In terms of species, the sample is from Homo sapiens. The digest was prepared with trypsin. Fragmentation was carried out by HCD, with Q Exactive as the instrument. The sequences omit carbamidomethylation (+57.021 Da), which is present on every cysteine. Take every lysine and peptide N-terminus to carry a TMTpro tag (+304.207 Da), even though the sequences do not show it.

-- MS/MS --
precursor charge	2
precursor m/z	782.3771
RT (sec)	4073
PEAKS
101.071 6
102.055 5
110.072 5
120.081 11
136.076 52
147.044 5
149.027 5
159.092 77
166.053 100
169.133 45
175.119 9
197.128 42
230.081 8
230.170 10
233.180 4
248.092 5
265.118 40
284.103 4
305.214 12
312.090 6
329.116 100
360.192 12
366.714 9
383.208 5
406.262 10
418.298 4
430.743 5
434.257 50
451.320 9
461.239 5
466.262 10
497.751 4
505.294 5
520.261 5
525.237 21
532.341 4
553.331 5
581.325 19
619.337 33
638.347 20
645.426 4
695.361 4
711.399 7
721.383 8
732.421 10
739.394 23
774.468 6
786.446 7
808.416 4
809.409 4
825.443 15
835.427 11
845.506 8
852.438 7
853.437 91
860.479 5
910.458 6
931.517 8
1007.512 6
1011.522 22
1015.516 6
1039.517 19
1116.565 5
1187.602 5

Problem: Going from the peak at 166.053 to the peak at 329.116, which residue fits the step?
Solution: Measured gap 163.063 versus residue mass 163.063: a match to tyrosine (Y).

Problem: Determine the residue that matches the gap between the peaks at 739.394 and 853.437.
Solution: The spacing of 114.043 matches asparagine (N), whose residue mass is 114.043.

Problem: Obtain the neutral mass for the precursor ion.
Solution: Result 1562.740 Da; calc: (m/z − 1.00728) × 2.

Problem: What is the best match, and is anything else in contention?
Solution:
  EFGTNWPVYM(ox) - near certain

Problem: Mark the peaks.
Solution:
y1: 166.053
y2: 329.116
y4: 525.237
b1: 434.257
b2: 581.325
b3: 638.347
b4: 739.394
b5: 853.437
b6: 1039.517
y2-CH4SO: 265.118
y4-CH4SO: 461.239
b4-H2O: 721.383
b5-H2O: 835.427
a1: 406.262
a2: 553.331
a4: 711.399
a5: 825.443
a6: 1011.522
int. PV-CO: 169.133
int. PV: 197.128
int. PVY: 360.192
int. WPV: 383.208
imm. E: 102.055
imm. F: 120.081
imm. Y: 136.076
imm. W: 159.092
whole tag: 305.214